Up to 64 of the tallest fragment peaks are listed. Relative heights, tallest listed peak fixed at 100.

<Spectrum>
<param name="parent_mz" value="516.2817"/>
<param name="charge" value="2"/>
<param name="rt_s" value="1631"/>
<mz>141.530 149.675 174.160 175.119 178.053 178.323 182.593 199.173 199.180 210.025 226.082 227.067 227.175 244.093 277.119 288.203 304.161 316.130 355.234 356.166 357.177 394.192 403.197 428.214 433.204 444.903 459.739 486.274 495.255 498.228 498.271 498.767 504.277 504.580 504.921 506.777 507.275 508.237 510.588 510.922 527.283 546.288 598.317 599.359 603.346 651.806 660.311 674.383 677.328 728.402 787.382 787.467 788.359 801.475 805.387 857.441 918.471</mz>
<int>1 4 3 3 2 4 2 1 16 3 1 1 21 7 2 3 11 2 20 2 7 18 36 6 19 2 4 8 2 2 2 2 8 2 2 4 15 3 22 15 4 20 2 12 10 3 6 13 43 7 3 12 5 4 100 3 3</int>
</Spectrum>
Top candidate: IIQMLEER
Chance of being right: 99%
Modifications: none
Calculated monoisotopic mass: 1030.5481 Da
Cleavages seen: 7 of 7
Protein: Global transcriptional regulator CodY (codY, P63843)
Protein positions: 62-69
Organism: Staphylococcus aureus
Assignments: 175.119 -> y1; 304.161 -> y2; 433.204 -> y3; 546.288 -> y4; 677.328 -> y5; 805.387 -> y6; 403.197 -> y6^2; 918.471 -> y7; 459.739 -> y7^2; 227.175 -> b2; 355.234 -> b3; 486.274 -> b4; 599.359 -> b5; 728.402 -> b6; 857.441 -> b7; 787.382 -> y6-18; 788.359 -> y6-17; 394.192 -> y6-18^2; 199.180 -> a2; 507.275 -> parent-18^2

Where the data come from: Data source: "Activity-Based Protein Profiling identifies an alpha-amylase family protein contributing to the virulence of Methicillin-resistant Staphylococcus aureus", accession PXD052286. The sample was obtained from Staphylococcus aureus. Activity-based protein profiling was used to find active retaining glycosidases in methicillin-resistant Staphylococcus aureus as possible drug targets. Live USA300 JE2 cells were labelled with a cocktail of three biotinylated glycosidase probes or with DMSO vehicle, in three biological replicates, and the probe-bound proteins were enriched on streptavidin and identified by LC-MS/MS. Candidate enzymes were then tested by CRISPRi silencing for growth, biofilm formation and virulence. Recorded for this sample: strain: USA300 JE2; material: cells; medium: tryptic soy agar with 100 mM MgCl2; time: 24 h growth; extract: streptavidin enrichment of probe-labelled proteins. For digestion, trypsin was used. Instrument used: LTQ Orbitrap. Fragmentation used: CID.